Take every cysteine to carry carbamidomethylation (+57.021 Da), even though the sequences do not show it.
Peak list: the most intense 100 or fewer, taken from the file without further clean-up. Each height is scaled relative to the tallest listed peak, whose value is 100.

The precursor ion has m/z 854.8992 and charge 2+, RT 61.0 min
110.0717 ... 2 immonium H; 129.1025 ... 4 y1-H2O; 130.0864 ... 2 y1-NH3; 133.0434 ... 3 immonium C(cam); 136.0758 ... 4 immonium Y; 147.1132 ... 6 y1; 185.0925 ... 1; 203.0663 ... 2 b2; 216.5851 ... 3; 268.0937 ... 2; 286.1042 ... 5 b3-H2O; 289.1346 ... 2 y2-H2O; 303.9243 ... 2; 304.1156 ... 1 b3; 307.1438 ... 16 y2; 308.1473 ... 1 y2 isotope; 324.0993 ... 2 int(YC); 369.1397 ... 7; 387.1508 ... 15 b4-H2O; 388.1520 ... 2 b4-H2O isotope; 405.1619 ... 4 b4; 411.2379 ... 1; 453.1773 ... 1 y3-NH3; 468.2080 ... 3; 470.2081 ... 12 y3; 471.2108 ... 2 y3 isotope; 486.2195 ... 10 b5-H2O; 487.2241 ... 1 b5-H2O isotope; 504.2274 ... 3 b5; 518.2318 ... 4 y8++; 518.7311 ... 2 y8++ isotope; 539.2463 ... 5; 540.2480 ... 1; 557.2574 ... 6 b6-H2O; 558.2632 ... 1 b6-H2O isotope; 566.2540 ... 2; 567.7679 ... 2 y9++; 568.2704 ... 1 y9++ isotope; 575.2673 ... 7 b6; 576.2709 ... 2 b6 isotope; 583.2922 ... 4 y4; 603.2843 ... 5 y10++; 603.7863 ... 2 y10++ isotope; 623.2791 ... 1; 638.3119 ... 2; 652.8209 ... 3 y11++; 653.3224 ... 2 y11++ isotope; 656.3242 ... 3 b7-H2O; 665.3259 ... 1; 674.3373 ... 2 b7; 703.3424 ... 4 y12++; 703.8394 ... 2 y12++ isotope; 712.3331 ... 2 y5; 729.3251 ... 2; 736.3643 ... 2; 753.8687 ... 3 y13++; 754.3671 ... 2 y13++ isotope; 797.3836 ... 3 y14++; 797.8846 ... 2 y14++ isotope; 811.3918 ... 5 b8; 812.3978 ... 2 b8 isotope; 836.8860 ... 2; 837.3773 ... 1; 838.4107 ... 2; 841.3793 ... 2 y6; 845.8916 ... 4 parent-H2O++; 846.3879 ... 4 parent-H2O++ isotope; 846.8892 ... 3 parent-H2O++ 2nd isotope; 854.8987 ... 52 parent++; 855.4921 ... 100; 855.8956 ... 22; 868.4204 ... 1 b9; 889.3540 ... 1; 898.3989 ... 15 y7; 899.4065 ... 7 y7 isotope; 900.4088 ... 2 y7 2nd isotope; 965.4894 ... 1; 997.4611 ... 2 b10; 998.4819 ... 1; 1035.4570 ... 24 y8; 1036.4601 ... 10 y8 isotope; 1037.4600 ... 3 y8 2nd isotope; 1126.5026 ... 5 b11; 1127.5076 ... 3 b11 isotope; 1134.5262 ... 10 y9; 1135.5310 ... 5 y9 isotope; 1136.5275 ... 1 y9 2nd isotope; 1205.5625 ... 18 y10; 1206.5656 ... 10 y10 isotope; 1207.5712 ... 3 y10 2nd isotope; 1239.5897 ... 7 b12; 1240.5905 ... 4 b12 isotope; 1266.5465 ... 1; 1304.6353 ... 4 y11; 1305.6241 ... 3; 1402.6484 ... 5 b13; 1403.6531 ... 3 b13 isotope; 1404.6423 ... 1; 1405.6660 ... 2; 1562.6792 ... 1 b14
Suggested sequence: DSTTVAVHGEEIYCK 0.99
Elemental formula: C72H113N19O27S
Monoisotopic mass: 1707.7774 Da
Precursor error: +3.8 ppm
Intensity explained: 69%
Cleavages seen: 14 of 14
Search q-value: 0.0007
Precursor neutral mass: 1707.784 Da
Order not fixed by the main ion series: none

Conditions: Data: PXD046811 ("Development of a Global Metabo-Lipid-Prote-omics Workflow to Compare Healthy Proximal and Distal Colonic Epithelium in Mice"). Organism: Mus musculus. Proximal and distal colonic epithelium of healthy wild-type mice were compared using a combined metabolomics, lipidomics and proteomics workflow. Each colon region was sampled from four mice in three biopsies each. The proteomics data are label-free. Sample conditions: genotype: wild type; health: healthy. The protease here was trypsin. Setup: Q Exactive HF-X, HCD.